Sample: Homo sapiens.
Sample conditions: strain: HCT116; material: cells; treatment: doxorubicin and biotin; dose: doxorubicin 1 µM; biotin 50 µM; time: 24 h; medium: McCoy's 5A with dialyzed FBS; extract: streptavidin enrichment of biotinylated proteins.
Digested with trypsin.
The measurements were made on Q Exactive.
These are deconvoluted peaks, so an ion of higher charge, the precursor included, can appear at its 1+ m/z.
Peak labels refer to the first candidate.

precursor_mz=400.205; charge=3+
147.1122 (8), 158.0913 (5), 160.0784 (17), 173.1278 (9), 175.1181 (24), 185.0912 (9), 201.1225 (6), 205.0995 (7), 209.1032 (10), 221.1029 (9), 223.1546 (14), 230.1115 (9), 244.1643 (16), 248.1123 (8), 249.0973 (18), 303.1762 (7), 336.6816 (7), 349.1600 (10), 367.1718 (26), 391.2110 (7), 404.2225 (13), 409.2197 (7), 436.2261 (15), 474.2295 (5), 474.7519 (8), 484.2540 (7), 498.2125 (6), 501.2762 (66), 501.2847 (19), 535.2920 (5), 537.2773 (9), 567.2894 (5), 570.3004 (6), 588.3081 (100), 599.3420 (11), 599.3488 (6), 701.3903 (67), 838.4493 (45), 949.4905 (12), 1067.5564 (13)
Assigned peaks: 175.12 = y1 +R | 303.18 = y2 +Q | 404.22 = y3 +T | 501.28 = y4 +P | 588.31 = y5 +S | 701.39 = y6 +I | 838.45 = y7 +H | 1067.56 = y9 +TQ | 498.21 = b4 | 158.09 = y1-NH3 | 484.25 = y4-NH3 | 570.30 = y5-H2O | 474.75 = y8-H2O(2+) | 205.10 = a2 | 173.13 = IS-CO internal | 185.09 = SP internal | 201.12 = IS internal | 230.11 = TQ internal | 349.16 = TQH-H2O internal | 367.17 = TQH internal
Best candidate: MTQHISPTQR - 99%
Calculated mass: 1197.5924 Da | Explained intensity: 68% | Bond coverage: 8 of 9 | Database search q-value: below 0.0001 | Source protein: Acetyl-CoA carboxylase 1 (ACACA, Q13085) | Termini: one end was not made by the enzyme